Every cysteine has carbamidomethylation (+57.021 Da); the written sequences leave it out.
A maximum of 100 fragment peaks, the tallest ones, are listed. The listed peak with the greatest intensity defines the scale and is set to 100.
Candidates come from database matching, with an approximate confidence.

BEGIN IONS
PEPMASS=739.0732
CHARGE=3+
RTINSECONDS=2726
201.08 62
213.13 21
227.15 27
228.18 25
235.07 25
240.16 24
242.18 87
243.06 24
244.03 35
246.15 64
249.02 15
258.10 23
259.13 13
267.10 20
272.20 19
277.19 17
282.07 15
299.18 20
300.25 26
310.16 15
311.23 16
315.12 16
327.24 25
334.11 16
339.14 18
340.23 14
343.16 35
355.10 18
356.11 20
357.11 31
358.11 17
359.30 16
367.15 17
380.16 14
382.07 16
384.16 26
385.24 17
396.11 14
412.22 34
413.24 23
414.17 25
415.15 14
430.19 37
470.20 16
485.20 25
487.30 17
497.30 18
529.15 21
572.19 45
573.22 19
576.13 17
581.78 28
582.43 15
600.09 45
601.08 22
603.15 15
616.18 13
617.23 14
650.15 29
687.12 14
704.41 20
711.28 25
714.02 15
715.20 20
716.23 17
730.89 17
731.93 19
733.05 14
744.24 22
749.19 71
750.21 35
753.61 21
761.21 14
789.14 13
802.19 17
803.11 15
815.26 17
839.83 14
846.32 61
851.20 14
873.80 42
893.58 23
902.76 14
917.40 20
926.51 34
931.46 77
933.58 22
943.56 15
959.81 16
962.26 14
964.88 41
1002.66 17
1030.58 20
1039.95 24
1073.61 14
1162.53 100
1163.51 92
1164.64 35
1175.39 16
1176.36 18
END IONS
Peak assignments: 242.18 -> b3; 246.15 -> y2; 355.10 -> b4; 412.22 -> b5; 414.17 -> y4-18; 497.30 -> a6; 581.78 -> y11^2; 749.19 -> y7; 750.21 -> y7 isotope; 846.32 -> y16^2; 931.46 -> y18^2; 1162.53 -> y11; 1163.51 -> y11 isotope
Top hit: AGLLGLSVQDVPSTKPGYGEVK
Assignment confidence: very likely, 90%
Mods: none
Explained intensity: 28%
Cleavages seen: 7 of 21
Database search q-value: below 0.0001
Protein match: Uncharacterized zinc-type alcohol dehydrogenase-like protein YogA (yogA, O35017)
Location: 10-31
Stretches of unproven order: A1-L3, S7-V11, P12-K15, P16-E20, V21-K22

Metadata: Sample origin: Bacillus subtilis subsp. subtilis NCIB 3610 = ATCC 6051 = DSM 10. The sample: strain: NCIB 3610; material: pellicle biofilm cells; time: 32 h. The sample was digested using trypsin. How were the ions fragmented? By HCD. Low-resolution MS/MS; allow 0.5 m/z on fragment masses.